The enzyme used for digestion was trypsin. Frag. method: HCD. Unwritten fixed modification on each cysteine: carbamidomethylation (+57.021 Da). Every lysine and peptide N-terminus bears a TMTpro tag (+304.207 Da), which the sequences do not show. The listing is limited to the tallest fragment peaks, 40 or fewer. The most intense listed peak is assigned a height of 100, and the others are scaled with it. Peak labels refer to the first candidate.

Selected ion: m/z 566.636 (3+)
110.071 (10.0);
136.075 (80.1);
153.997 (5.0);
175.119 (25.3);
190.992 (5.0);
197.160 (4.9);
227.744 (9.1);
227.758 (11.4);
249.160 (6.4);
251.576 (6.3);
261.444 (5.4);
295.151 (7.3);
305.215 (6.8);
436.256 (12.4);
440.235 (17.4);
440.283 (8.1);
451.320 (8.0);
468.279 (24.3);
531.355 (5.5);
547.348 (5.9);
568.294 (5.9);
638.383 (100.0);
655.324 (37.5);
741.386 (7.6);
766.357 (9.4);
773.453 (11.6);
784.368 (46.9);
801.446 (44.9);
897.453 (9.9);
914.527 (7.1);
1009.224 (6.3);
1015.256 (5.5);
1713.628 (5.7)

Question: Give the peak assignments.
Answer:
* 175.119 = y1 +R
* 440.235 = y4 +GAH
* 568.294 = y5 +Q
* 655.324 = y6 +S
* 784.368 = y7 +E
* 897.453 = y8 +I
* 468.279 = b1 +Y
* 638.383 = b3 +VA
* 801.446 = b4 +Y
* 914.527 = b5 +I
* 295.151 = y2-17
* 766.357 = y7-18
* 440.283 = a1
* 773.453 = a4
* 110.071 = imm H
* 136.075 = imm Y
* 305.215 = cleaved tag

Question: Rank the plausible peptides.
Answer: YVAYIESQGAHR
How sure: 0.99